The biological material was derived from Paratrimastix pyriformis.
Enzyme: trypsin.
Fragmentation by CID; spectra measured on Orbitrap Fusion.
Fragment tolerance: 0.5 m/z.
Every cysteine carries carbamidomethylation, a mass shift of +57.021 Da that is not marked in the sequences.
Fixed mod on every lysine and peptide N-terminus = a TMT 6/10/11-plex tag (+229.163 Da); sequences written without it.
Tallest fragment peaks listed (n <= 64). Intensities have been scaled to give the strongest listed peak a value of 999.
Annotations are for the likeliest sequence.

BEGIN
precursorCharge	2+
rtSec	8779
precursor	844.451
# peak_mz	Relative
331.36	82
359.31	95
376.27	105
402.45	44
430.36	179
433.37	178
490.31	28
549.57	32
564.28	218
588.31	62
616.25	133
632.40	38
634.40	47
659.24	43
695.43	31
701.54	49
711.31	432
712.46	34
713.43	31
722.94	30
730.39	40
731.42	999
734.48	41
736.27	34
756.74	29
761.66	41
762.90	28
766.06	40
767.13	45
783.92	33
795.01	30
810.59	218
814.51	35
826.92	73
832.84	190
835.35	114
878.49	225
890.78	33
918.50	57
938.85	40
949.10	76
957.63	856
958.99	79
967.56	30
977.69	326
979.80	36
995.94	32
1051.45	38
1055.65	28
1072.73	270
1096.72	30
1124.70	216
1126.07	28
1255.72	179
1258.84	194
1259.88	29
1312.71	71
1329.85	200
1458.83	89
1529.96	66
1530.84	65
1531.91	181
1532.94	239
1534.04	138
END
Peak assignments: y_1 at 376.27; y_2 at 433.37; y_3 at 564.28; y_4 at 711.31; y_5 at 810.59; y_6 at 957.63; y_7 at 1072.73; y_8 at 1258.84; y_9 at 1329.85; b_1 at 359.31; b_2 at 430.36; b_3 at 616.25; b_4 at 731.42; b_5 at 878.49; b_6 at 977.69; b_7 at 1124.70; b_8 at 1255.72; y_7-NH3 at 1055.65; a_1 at 331.36; a_2 at 402.45; a_3 at 588.31; a_7 at 1096.72; parent-H2O(2+) at 835.35; y_4 isotope at 712.46; y_8 isotope at 1259.88
Leading candidate: EAWDFVFMGK
Confidence: very high
Not ruled out: none
Modifications: only the fixed ones
Calculated mass: 1686.8845 Da
Share of listed intensity explained: 70%
Source protein: leucine--tRNA ligase (PAPYR_1880, A0ABQ8URH5)
Residues: 668-677
Measured neutral mass: 1686.887 Da